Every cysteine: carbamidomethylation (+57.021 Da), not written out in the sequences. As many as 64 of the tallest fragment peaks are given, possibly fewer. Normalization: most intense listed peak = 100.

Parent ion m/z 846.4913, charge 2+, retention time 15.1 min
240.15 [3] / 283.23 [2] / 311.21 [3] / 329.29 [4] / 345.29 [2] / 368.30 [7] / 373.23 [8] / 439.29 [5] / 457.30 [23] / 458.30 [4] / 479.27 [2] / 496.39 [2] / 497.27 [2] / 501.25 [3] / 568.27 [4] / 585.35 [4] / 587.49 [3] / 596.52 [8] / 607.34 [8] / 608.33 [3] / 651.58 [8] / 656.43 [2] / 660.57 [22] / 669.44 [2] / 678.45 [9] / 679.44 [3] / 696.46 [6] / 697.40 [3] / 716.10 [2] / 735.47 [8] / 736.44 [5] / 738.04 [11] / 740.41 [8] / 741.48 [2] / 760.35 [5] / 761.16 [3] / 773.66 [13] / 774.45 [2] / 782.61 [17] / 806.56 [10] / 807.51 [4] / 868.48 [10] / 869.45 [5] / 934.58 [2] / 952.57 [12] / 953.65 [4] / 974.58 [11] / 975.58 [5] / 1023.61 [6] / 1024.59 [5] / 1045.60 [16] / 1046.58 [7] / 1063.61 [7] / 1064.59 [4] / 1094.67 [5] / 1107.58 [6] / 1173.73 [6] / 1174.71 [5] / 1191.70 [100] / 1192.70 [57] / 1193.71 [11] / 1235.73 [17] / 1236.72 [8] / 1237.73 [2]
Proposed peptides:
* TAAEKPAAKPAAKPAAAK (99%)
Modifications: none
Calculated monoisotopic mass: 1690.9730 Da
Cleavages seen: 11 of 17
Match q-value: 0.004
From protein: Polyhydroxyalkanoate granule-associated protein GA2 (PP_5007, Q88D21)
Location: 187-204
Precursor neutral mass: 1690.968 Da
Assignments: 1191.70 [y13+], 1192.70 [y13+ 13C], 457.30 [y5+], 660.57 [y14++], 1235.73 [b13+], 773.66 [b17++], 952.57 [y10+], 738.04 [b16++], 868.48 [b9+], 806.56 [y9-H2O+], 1236.72 [b13+ 13C], 596.52 [y13++], 373.23 [b4+], 740.41 [b8+], 1023.61 [y11+], 1173.73 [y13-H2O+], 1107.58 [b12+], 1094.67 [y12+], 439.29 [y5-H2O+], 1024.59 [y11+ 13C], 869.45 [b9+ 13C], 568.27 [y6-NH3+], 458.30 [y5+ 13C], 585.35 [y6+], 953.65 [y10+ 13C], 501.25 [b5+], 345.29 [a4+], 669.44 [b7+], 934.58 [y10-H2O+], 741.48 [b8+ 13C], 656.43 [y7+]

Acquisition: The sample was sourced from Pseudomonas putida KT2440. Recorded for this sample: strain: KT2440; material: soluble cell lysate, Ni-Sepharose eluate; treatment: His6-PhaF bait pull-down; medium: M63 nitrogen-limited minimal medium with 15 mM sodium octanoate; time: 24 hours; extract: Ni-Sepharose affinity elution. For digestion, trypsin was used. The mass spectrometer used was LTQ Orbitrap Velos, with CID as the fragmentation method. The fragment scans are low resolution (about ±0.5 m/z).